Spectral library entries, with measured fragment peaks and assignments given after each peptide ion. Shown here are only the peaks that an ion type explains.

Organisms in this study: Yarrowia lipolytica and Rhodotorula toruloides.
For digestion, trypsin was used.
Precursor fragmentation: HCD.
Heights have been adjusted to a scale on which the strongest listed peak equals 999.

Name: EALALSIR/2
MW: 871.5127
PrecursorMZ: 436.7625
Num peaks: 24
157.13 136 int AL-CO
158.09 21 y1-NH3
173.09 229 a2
173.13 20 int LS-CO
175.12 115 y1
183.08 138 b2-H2O
185.13 82 int AL
201.09 206 b2
201.12 29 int LS
271.18 33 y2-NH3
288.20 73 y2
296.16 377 b3-H2O
314.17 64 b3
336.72 30 y6++
358.21 47 y3-NH3
367.20 231 b4-H2O
375.23 693 y3
385.20 29 b4
471.29 24 y4-NH3
488.32 883 y4
542.33 22 y5-NH3
559.35 999 y5
672.44 455 y6
743.48 51 y7
Match confidence: 0.99

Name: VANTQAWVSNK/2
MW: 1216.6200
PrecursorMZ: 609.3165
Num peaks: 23
129.10 185 y1-H2O
143.12 485 a2
147.11 178 y1
171.11 527 b2
188.10 158 int NT-CO
216.10 163 int NT
285.15 499 b3
348.19 891 y3
386.20 216 b4
415.19 185 int ANTQ
447.26 417 y4
515.26 458 y9-H2O++
550.77 246 y10-H2O++
600.31 351 parent-H2O++
600.79 566 parent-NH3++
633.34 509 y5
704.37 999 y6
815.40 273 y7-NH3
832.43 519 y7
933.47 809 y8
1030.48 235 y9-NH3
1047.52 746 y9
1118.55 488 y10
Match confidence: 0.99